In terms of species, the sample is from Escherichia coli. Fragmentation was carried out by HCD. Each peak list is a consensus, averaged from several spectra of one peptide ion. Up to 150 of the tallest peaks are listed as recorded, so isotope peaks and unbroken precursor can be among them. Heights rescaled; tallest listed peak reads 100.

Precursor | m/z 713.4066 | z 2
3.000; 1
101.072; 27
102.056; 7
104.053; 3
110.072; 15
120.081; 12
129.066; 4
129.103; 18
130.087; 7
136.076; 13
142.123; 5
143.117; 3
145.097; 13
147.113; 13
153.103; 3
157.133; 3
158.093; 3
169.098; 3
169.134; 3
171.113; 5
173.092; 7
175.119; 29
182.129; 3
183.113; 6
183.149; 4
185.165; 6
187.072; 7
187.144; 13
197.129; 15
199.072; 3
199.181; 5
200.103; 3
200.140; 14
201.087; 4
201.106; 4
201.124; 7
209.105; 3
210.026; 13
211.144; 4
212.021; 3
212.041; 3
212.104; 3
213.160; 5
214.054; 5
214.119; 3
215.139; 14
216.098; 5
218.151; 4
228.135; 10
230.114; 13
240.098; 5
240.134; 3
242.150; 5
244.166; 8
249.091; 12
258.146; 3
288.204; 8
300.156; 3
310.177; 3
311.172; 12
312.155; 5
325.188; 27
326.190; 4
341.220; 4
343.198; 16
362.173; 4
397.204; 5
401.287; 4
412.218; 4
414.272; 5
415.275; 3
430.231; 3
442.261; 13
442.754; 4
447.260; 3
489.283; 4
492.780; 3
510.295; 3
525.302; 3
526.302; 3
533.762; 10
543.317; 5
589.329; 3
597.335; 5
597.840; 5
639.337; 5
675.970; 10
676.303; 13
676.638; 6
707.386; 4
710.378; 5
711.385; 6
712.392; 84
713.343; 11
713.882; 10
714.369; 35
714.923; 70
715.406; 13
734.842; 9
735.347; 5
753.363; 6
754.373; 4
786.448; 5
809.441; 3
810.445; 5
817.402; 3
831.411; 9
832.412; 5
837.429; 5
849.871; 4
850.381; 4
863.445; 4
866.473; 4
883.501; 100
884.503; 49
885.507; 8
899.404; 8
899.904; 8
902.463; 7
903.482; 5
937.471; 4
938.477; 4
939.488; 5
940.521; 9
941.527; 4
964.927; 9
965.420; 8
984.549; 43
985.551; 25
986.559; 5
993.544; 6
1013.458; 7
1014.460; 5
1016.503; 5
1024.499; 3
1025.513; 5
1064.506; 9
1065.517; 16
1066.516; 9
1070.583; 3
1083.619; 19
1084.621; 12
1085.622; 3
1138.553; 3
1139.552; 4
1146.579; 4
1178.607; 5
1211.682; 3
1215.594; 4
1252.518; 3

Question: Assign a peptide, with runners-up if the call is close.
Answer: LTQVTPAGQEIIR
Reliability: 99%

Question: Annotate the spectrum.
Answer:
ion	m/z
imm(Q)	101.072
imm(E)	102.056
y1-NH3	158.093
y1	175.119
a2	187.144
b2-H2O	197.129
b2	215.139
y2	288.204
b3-H2O	325.188
b3-H2O 13C	326.190
b3	343.198
y3	401.287
internal TQVT	430.231
y9^2+	492.780
b5-H2O	525.302
b5	543.317
y11-H2O^2+	597.335
y11-H2O^2+ 13C	597.840
y6	715.406
y7	786.448
y8-NH3	866.473
y8	883.501
y8 13C	884.503
y8 13C2	885.507
y9	984.549
y9 13C	985.551
y9 13C2	986.559
y10	1083.619
y10 13C	1084.621
y10 13C2	1085.622
y11	1211.682